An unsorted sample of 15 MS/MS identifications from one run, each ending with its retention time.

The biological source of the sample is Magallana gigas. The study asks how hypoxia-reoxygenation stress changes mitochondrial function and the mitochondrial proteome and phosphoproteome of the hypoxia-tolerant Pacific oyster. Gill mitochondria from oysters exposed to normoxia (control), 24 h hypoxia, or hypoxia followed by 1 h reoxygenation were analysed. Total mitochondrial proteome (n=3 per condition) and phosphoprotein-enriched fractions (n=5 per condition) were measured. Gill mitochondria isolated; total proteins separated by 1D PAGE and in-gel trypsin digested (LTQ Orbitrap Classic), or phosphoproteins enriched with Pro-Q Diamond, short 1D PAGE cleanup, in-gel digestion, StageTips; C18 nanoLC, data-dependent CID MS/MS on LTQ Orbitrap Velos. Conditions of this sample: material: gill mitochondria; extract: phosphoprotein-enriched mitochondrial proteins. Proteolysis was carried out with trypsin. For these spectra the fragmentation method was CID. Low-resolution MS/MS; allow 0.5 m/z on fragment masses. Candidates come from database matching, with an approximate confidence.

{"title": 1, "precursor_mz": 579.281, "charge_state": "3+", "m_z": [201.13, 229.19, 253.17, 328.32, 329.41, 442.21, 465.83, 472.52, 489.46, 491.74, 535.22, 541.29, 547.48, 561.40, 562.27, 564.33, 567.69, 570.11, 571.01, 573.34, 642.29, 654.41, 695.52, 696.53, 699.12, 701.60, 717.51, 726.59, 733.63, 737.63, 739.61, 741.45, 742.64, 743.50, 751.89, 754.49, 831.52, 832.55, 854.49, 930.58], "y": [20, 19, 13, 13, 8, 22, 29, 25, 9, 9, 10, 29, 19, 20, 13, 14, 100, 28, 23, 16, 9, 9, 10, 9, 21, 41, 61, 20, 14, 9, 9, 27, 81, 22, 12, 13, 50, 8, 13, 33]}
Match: DHSIEGDKLSWSAYK (prob. 0.99)
Peak annotations:
m/z 742.64: y(13)++
m/z 741.45: y(6)+
m/z 699.12: y(12)++
m/z 573.34: precursor-H2O+++
m/z 564.33: b(5)-H2O+
m/z 253.17: b(2)+
m/z 854.49: y(7)+
m/z 754.49: b(7)+
m/z 491.74: y(8)++
m/z 489.46: b(9)-H2O++ or y(13)-H2O+++
m/z 642.29: y(11)++
m/z 654.41: y(5)+
Recorded at 68.5 min

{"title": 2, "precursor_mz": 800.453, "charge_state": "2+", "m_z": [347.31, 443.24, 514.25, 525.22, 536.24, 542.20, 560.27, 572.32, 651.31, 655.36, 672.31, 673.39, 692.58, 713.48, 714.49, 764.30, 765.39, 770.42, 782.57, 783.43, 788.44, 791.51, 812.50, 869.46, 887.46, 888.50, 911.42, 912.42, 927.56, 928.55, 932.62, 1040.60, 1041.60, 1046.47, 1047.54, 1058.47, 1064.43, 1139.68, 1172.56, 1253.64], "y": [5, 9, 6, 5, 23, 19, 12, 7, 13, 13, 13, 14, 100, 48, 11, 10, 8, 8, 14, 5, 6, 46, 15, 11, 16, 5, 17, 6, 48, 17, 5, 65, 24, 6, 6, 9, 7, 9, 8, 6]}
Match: ESPFVLDVPLGVISK (prob. 0.99)
Peak annotations:
m/z 692.58: y(13)++
m/z 1040.60: y(10)+
m/z 713.48: y(7)+
m/z 927.56: y(9)+
m/z 791.51: precursor-H2O++
m/z 1041.60: y(10)+ isotope
m/z 542.20: b(5)-H2O+
m/z 928.55: y(9)+ isotope
m/z 887.46: b(8)+
m/z 812.50: y(8)+
m/z 673.39: b(6)+
m/z 655.36: b(6)-H2O+
m/z 560.27: b(5)+
m/z 714.49: y(7)+ isotope
m/z 869.46: b(8)-H2O+
m/z 1139.68: y(11)+
m/z 443.24: b(4)-H2O+
m/z 770.42: b(7)-H2O+
m/z 788.44: b(7)+
m/z 1253.64: b(12)+
m/z 347.31: y(3)+
m/z 888.50: b(8)+ isotope
Recorded at 142.8 min

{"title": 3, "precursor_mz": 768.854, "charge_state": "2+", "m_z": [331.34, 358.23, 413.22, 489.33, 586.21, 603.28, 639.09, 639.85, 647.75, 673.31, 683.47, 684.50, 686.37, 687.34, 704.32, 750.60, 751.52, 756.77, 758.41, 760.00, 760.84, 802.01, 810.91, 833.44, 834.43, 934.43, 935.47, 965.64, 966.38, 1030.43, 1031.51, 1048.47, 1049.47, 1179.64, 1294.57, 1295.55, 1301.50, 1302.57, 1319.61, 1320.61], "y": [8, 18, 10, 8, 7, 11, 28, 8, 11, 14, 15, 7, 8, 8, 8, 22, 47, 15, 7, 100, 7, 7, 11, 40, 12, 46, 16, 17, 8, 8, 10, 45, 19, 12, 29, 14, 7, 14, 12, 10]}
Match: LEDMNTC(cam)NDLIAK (prob. 0.99)
Peak annotations:
m/z 760.00: precursor-H2O++
m/z 934.43: y(8)+
m/z 1048.47: y(9)+
m/z 833.44: y(7)+
m/z 1294.57: y(11)+
m/z 1049.47: y(9)+ isotope
m/z 358.23: b(3)+
m/z 935.47: y(8)+ isotope
m/z 1295.55: y(11)+ isotope
m/z 673.31: y(6)+
m/z 1302.57: b(11)-NH3+
m/z 834.43: y(7)+ isotope
m/z 1319.61: b(11)+
m/z 1179.64: y(10)+
m/z 603.28: b(5)+
m/z 647.75: y(11)++
m/z 1320.61: b(11)+ isotope
m/z 1031.51: y(9)-NH3+
m/z 1030.43: y(9)-H2O+
m/z 489.33: b(4)+
m/z 704.32: b(6)+
m/z 331.34: y(3)+
m/z 686.37: b(6)-H2O+
m/z 1301.50: b(11)-H2O+
m/z 586.21: b(5)-NH3+
Recorded at 69.2 min

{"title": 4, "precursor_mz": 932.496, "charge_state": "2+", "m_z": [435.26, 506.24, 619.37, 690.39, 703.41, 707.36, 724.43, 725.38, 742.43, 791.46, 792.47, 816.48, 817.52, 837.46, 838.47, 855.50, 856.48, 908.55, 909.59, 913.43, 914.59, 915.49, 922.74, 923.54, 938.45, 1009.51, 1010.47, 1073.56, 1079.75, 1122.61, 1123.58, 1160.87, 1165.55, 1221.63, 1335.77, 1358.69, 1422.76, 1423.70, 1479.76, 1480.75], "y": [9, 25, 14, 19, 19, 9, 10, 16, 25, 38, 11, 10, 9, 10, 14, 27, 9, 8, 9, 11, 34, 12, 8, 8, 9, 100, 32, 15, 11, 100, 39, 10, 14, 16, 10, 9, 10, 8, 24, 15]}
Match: VGDIGSNVIAFTAIASNSK (prob. 0.99)
Peak annotations:
m/z 1009.51: y(10)+
m/z 1122.61: y(11)+
m/z 1123.58: y(11)+ isotope
m/z 791.46: y(8)+
m/z 1010.47: y(10)+ isotope
m/z 855.50: b(9)+
m/z 506.24: y(5)+
m/z 742.43: b(8)+
m/z 1479.76: y(15)+
m/z 690.39: y(7)+
m/z 725.38: b(8)-NH3+
m/z 1221.63: y(12)+
m/z 1480.75: y(15)+ isotope
m/z 1073.56: b(11)+
m/z 838.47: b(9)-NH3+
m/z 619.37: y(6)+
m/z 792.47: y(8)+ isotope
m/z 1422.76: y(14)+
m/z 724.43: b(8)-H2O+
m/z 1335.77: y(13)+
m/z 837.46: b(9)-H2O+
m/z 938.45: y(9)+
m/z 435.26: y(4)+
m/z 856.48: b(9)+ isotope
m/z 1358.69: b(14)+
m/z 1423.70: y(14)+ isotope
m/z 908.55: b(10)-H2O+
Recorded at 126.0 min

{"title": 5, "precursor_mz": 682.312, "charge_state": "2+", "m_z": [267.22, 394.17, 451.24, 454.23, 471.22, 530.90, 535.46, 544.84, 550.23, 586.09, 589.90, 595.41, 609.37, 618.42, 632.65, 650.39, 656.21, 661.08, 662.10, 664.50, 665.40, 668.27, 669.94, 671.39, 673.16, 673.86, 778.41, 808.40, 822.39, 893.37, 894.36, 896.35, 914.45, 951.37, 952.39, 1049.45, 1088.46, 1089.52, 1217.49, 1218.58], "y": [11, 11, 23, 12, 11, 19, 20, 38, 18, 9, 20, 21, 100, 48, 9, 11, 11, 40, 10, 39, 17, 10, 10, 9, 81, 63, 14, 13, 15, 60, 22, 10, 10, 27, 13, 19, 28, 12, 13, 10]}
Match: ANEGVDVEVGSC(cam)K (prob. 0.99)
Peak annotations:
m/z 673.16: precursor-H2O++
m/z 893.37: y(8)+
m/z 451.24: y(4)+
m/z 894.36: y(8)+ isotope
m/z 589.90: y(11)++
m/z 1049.45: y(10)+
m/z 550.23: y(5)+
m/z 778.41: y(7)+
m/z 1217.49: b(12)+
m/z 454.23: b(5)-NH3+
m/z 471.22: b(5)+
m/z 394.17: y(3)+
m/z 1218.58: b(12)+ isotope
m/z 896.35: b(9)-NH3+
m/z 668.27: b(7)-NH3+
m/z 586.09: b(6)+
Recorded at 44.3 min

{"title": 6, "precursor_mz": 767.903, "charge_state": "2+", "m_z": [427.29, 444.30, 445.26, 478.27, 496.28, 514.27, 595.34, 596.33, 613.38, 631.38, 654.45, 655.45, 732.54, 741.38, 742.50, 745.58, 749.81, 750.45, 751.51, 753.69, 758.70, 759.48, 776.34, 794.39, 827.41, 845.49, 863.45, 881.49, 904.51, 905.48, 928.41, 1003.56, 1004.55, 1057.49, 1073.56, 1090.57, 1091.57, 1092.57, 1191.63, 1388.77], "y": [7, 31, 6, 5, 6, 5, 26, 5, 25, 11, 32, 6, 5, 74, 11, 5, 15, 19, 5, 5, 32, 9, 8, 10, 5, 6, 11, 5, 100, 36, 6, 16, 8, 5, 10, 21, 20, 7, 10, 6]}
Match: ETLTSVYSPLPAEK (prob. 0.99)
Peak annotations:
m/z 904.51: y(8)+
m/z 741.38: y(7)+
m/z 905.48: y(8)+ isotope
m/z 654.45: y(6)+
m/z 758.70: precursor-H2O++
m/z 444.30: y(4)+
m/z 613.38: b(6)-H2O+
m/z 1090.57: y(10)+
m/z 1003.56: y(9)+
m/z 742.50: y(7)+ isotope
m/z 863.45: b(8)-H2O+
m/z 631.38: b(6)+
m/z 1073.56: b(10)-H2O+ or y(10)-NH3+
m/z 1191.63: y(11)+
m/z 794.39: b(7)+
m/z 776.34: b(7)-H2O+
m/z 1004.55: y(9)+ isotope
m/z 655.45: y(6)+ isotope
m/z 445.26: b(4)+
m/z 881.49: b(8)+
m/z 514.27: b(5)-H2O+
Recorded at 84.2 min

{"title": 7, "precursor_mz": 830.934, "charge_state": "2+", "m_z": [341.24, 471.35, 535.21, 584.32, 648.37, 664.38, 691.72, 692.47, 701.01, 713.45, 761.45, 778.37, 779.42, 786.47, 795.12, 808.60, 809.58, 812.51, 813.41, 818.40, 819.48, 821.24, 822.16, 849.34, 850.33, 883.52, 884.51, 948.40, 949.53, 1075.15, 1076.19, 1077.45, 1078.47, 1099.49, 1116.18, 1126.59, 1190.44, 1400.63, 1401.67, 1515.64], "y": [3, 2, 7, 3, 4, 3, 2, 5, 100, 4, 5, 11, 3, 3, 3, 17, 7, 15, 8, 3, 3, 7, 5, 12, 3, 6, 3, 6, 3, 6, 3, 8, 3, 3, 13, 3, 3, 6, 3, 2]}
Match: FIPLLEVANEDC(cam)LK (prob. 0.99)
Peak annotations:
m/z 701.01: y(12)++
m/z 812.51: b(7)+
m/z 849.34: y(7)+
m/z 778.37: y(6)+
m/z 1077.45: y(9)+
m/z 813.41: b(7)+ isotope
m/z 535.21: y(4)+
m/z 883.52: b(8)+
m/z 1400.63: y(12)+
m/z 948.40: y(8)+
m/z 713.45: b(6)+
m/z 1190.44: y(10)+
m/z 1078.47: y(9)+ isotope
m/z 584.32: b(5)+
m/z 949.53: y(8)+ isotope
m/z 850.33: y(7)+ isotope
m/z 779.42: y(6)+ isotope
m/z 1126.59: b(10)+
m/z 884.51: b(8)+ isotope
m/z 664.38: y(5)+
m/z 1401.67: b(12)+
m/z 471.35: b(4)+
Recorded at 129.4 min

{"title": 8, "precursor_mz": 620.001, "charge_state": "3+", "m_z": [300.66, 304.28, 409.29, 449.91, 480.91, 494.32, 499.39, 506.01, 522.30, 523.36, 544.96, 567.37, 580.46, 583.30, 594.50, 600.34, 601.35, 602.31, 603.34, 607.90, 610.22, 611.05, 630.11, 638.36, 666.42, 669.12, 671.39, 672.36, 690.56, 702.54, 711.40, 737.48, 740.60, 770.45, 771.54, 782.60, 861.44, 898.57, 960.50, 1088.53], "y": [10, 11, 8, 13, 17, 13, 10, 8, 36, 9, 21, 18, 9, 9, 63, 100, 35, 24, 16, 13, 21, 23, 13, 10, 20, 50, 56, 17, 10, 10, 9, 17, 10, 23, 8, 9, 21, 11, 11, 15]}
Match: FFNIPEIVQVAPQNNK (prob. 0.99)
Peak annotations:
m/z 600.34: y(5)+
m/z 594.50: b(10)++
m/z 671.39: y(6)+
m/z 669.12: y(12)++
m/z 522.30: b(4)+
m/z 601.35: y(5)+ isotope
m/z 770.45: y(7)+
m/z 861.44: b(7)+
m/z 544.96: b(9)++
m/z 480.91: b(8)++
m/z 672.36: y(6)+ isotope
m/z 1088.53: b(9)+
m/z 494.32: a(4)+
m/z 449.91: y(8)++
m/z 630.11: b(11)++
m/z 898.57: y(8)+
m/z 960.50: b(8)+
m/z 300.66: y(5)++
m/z 499.39: y(9)++
m/z 523.36: b(4)+ isotope
m/z 583.30: y(5)-NH3+
m/z 782.60: y(14)++
m/z 409.29: b(3)+
m/z 771.54: y(7)+ isotope
Recorded at 125.5 min

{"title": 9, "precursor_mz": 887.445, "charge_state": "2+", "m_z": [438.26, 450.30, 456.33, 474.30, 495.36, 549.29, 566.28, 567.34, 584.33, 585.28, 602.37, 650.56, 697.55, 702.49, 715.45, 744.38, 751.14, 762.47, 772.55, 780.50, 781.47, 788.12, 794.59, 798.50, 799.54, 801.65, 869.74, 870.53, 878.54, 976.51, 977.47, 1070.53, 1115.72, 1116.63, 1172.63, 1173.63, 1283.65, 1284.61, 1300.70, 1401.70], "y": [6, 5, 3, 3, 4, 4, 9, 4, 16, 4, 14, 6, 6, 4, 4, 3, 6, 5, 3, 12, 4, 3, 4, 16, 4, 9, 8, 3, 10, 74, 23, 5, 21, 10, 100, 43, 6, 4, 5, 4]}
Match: TASLTQPVPNDTVTSSR (prob. 0.90)
Peak annotations:
m/z 1172.63: y(11)+
m/z 976.51: y(9)+
m/z 1173.63: y(11)+ isotope
m/z 977.47: y(9)+ isotope
m/z 798.50: b(8)+
m/z 584.33: b(6)-H2O+
m/z 602.37: b(6)+
m/z 780.50: b(8)-H2O+
m/z 801.65: y(15)++
m/z 1283.65: y(12)-NH3+
m/z 450.30: y(4)+
m/z 1300.70: y(12)+
m/z 1401.70: y(13)+
m/z 1284.61: y(12)-NH3+ isotope
m/z 799.54: b(8)+ isotope
m/z 549.29: y(5)+
m/z 456.33: b(5)-H2O+
m/z 474.30: b(5)+
Recorded at 55.2 min

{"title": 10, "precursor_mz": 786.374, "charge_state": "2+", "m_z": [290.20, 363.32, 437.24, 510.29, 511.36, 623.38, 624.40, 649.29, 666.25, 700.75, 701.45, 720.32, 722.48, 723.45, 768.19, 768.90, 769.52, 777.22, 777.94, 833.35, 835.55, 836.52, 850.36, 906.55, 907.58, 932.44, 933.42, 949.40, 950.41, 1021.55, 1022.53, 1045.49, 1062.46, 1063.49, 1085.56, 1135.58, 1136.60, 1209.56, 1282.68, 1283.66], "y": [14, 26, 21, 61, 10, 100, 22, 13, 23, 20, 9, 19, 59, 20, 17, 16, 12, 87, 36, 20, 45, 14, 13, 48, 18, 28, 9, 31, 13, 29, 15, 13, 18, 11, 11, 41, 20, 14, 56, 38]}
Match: C(cam)EFNDALVLFSEK (prob. 0.99)
Peak annotations:
m/z 623.38: y(5)+
m/z 777.22: precursor-H2O++
m/z 510.29: y(4)+
m/z 722.48: y(6)+
m/z 1282.68: y(11)+
m/z 906.55: y(8)+
m/z 835.55: y(7)+
m/z 1135.58: y(10)+
m/z 1283.66: y(11)+ isotope
m/z 949.40: b(8)+
m/z 1021.55: y(9)+
m/z 932.44: b(8)-NH3+
m/z 363.32: y(3)+
m/z 666.25: b(5)+
m/z 624.40: y(5)+ isotope
m/z 437.24: b(3)+
m/z 1136.60: y(10)+ isotope
m/z 723.45: y(6)+ isotope
m/z 833.35: b(7)-NH3+
m/z 720.32: b(6)-NH3+
m/z 907.58: y(8)+ isotope
m/z 1062.46: b(9)+
m/z 1022.53: y(9)+ isotope
m/z 290.20: b(2)+
m/z 1209.56: b(10)+
m/z 836.52: y(7)+ isotope
m/z 1045.49: b(9)-NH3+
m/z 850.36: b(7)+
m/z 950.41: b(8)+ isotope
m/z 649.29: b(5)-NH3+
m/z 1063.49: b(9)+ isotope
m/z 511.36: y(4)+ isotope
m/z 933.42: b(8)-NH3+ isotope
Recorded at 130.0 min

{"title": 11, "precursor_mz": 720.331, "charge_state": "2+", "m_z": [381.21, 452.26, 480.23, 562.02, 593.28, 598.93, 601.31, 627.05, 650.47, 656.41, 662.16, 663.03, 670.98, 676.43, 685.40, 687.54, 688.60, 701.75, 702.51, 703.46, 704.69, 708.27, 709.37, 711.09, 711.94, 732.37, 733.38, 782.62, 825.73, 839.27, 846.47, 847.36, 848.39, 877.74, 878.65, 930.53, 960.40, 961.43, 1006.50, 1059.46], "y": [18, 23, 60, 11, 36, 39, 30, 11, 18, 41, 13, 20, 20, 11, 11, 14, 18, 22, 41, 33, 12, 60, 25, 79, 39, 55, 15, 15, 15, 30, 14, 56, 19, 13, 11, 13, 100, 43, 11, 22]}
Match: GGEHVIDMPAEER (prob. 0.99)
Peak annotations:
m/z 960.40: y(8)+
m/z 711.09: precursor-H2O++
m/z 480.23: b(5)+
m/z 708.27: b(7)+
m/z 847.36: y(7)+
m/z 732.37: y(6)+
m/z 961.43: y(8)+ isotope
m/z 598.93: y(10)++
m/z 593.28: b(6)+
m/z 601.31: y(5)+
m/z 839.27: b(8)+
m/z 709.37: b(7)+ isotope
m/z 452.26: a(5)+
m/z 1059.46: y(9)+
m/z 848.39: y(7)+ isotope
m/z 381.21: b(4)+
m/z 733.38: y(6)+ isotope
Recorded at 50.6 min

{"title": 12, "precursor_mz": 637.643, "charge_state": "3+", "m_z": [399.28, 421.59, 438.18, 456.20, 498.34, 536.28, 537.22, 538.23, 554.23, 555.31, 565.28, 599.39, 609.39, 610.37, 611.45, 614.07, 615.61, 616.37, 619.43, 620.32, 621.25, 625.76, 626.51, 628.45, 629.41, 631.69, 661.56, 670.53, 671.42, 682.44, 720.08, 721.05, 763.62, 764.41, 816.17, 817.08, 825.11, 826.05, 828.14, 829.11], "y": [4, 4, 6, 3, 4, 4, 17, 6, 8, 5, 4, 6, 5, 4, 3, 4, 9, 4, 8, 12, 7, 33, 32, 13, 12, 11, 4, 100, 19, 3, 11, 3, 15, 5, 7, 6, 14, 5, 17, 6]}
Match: QQESVPLSAENETVHSR (prob. 0.99)
Peak annotations:
m/z 670.53: y(12)++
m/z 828.14: y(15)++
m/z 763.62: y(14)++
m/z 720.08: y(13)++
m/z 631.69: precursor-H2O+++
m/z 554.23: b(5)-H2O+
m/z 599.39: y(5)+
m/z 498.34: y(4)+
m/z 399.28: y(3)+
m/z 565.28: y(10)++
m/z 456.20: b(4)-NH3+
Recorded at 43.2 min

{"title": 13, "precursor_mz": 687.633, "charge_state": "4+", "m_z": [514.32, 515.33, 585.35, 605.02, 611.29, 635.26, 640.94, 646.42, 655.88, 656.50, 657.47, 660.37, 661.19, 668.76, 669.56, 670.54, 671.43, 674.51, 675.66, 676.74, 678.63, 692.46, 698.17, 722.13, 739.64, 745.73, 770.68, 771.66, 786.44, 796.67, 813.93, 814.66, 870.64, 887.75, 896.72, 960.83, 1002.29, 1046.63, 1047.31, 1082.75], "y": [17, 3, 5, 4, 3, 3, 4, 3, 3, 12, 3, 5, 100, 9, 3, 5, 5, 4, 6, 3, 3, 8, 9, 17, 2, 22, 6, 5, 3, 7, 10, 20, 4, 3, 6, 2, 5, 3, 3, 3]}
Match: KLSFAENFALSGAAAIISKTAAAPIER (prob. 0.99)
Peak annotations:
m/z 745.73: b(23)+++
m/z 514.32: y(4)+
m/z 722.13: b(22)+++
m/z 656.50: y(6)+
m/z 813.93: y(17)++
m/z 698.17: b(21)+++ or y(14)-NH3++
m/z 668.76: b(13)++ or b(20)-H2O+++
m/z 796.67: b(16)++
m/z 770.68: y(16)++
m/z 896.72: b(18)++
m/z 585.35: y(5)+
m/z 870.64: y(18)++
m/z 515.33: y(4)+ isotope
m/z 657.47: y(6)+ isotope
m/z 1046.63: b(21)++
Recorded at 156.6 min

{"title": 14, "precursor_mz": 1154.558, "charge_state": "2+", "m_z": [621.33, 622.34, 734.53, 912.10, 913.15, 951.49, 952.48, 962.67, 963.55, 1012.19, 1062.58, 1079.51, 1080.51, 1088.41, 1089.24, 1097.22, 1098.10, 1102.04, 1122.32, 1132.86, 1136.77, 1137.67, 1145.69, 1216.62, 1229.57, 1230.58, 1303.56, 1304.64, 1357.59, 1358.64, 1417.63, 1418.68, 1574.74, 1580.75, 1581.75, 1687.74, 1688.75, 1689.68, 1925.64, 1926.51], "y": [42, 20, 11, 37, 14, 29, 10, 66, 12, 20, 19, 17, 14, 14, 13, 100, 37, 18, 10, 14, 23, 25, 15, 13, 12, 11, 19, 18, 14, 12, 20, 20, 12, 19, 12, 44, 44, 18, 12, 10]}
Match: DGLVTGGQYNSHQGC(cam)LPYTIK (prob. 0.99)
Peak annotations:
m/z 1097.22: y(20)++
m/z 962.67: y(17)++
m/z 1687.74: b(16)+
m/z 1688.75: b(16)+ isotope
m/z 621.33: y(5)+
m/z 912.10: y(16)++
m/z 951.49: y(8)+
m/z 1417.63: y(12)+
m/z 1418.68: y(12)+ isotope
m/z 622.34: y(5)+ isotope
m/z 1012.19: y(18)++
m/z 1303.56: y(11)+
m/z 1580.75: y(13)+
m/z 1062.58: y(9)-NH3+
m/z 1304.64: y(11)+ isotope
m/z 1079.51: y(9)+
m/z 1145.69: precursor-H2O++
m/z 1357.59: b(13)+
m/z 1080.51: y(9)+ isotope
m/z 1216.62: y(10)+
m/z 1574.74: b(15)+
m/z 1581.75: y(13)+ isotope
m/z 1358.64: b(13)+ isotope
m/z 1229.57: b(12)+
m/z 734.53: y(6)+
m/z 952.48: y(8)+ isotope
Recorded at 82.4 min

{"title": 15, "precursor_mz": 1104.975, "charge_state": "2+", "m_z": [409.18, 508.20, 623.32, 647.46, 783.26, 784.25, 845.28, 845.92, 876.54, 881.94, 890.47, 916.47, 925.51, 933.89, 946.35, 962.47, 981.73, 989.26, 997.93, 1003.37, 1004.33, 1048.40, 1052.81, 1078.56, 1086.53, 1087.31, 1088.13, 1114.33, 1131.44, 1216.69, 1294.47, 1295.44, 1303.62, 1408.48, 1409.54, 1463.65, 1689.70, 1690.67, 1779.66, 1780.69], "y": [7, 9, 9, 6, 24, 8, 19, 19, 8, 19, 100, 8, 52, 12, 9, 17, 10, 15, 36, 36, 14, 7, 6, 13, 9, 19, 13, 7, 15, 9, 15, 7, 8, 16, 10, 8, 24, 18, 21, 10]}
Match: LTAGSPC(cam)NNYQGYC(cam)DVFSR (prob. 0.99)
Peak annotations:
m/z 890.47: y(14)++
m/z 997.93: y(17)++
m/z 1003.37: y(8)+
m/z 783.26: y(6)+ or b(8)-H2O+
m/z 1779.66: y(14)+
m/z 962.47: y(16)++
m/z 1408.48: y(11)+
m/z 1294.47: y(10)+
m/z 1131.44: y(9)+
m/z 1004.33: y(8)+ isotope
m/z 1078.56: b(10)+
m/z 933.89: y(15)++
m/z 1780.69: y(14)+ isotope
m/z 946.35: y(7)+
m/z 623.32: y(5)+
m/z 508.20: y(4)+
m/z 1114.33: y(9)-NH3+
m/z 409.18: y(3)+
m/z 1295.44: y(10)+ isotope
m/z 1048.40: y(18)++
Recorded at 89.0 min